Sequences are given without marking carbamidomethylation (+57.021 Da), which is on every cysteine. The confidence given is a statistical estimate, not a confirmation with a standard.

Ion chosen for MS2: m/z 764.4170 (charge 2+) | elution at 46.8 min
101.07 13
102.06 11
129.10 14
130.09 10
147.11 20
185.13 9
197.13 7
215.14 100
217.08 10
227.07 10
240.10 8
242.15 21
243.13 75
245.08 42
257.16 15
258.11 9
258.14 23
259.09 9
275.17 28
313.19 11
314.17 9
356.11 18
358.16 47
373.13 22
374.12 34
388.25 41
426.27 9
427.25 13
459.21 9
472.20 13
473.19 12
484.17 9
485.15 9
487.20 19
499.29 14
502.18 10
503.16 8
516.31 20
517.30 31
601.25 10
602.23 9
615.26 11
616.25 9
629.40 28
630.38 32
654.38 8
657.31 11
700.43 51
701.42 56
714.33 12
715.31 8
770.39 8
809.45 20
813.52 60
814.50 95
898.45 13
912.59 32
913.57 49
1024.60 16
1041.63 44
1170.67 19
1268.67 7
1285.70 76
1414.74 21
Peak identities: a2 215.14, y7 814.50, y11 1285.70, b2 243.13, y6 701.42, y8 913.57, b3 358.16, y9 1041.63, internal ED 245.08, y3 388.25, internal EDE 374.12, y5 630.38, y4 517.30, y2 275.17, y2-NH3 258.14, internal DEQ 373.13, internal LQ 242.15, y12 1414.74, y1 147.11, b4 487.20, y10 1170.67, internal EDE-H2O 356.11, y9-NH3 1024.60, y2-H2O 257.16, y1-H2O 129.10, y4-H2O 499.29, imm. Q 101.07, internal LALQ(deam) 427.25, internal DEQV 472.20, b8 898.45, b6 714.33, imm. E 102.06, b5 615.26, internal EDEQ 502.18, internal ED-H2O 227.07, y1-NH3 130.09, internal ED-CO 217.08, internal ALQ(deam) 314.17, a4 459.21, internal EQ 258.11, internal LA 185.13, internal EQ-H2O 240.10, y11-NH3 1268.67
Match: IEDEQVLALQ(deam)LQK
Conf.: 0.95
PTMs: deamidation on Q10
Molecular formula: C67H114N16O24
Calculated mass: 1526.8192 Da
Intensity explained: 77%
Bond coverage: 12 of 12
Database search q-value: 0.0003
Species: Homo sapiens
Precursor neutral mass: 1526.819 Da
Order taken from the database: none

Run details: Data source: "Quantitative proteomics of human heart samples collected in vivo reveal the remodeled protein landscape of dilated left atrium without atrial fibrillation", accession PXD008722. The sample material stems from Homo sapiens. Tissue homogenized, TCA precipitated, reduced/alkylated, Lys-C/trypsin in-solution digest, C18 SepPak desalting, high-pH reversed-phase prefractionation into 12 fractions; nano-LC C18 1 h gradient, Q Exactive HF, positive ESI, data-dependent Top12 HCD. The protease used was trypsin. Note that fragmentation was by HCD.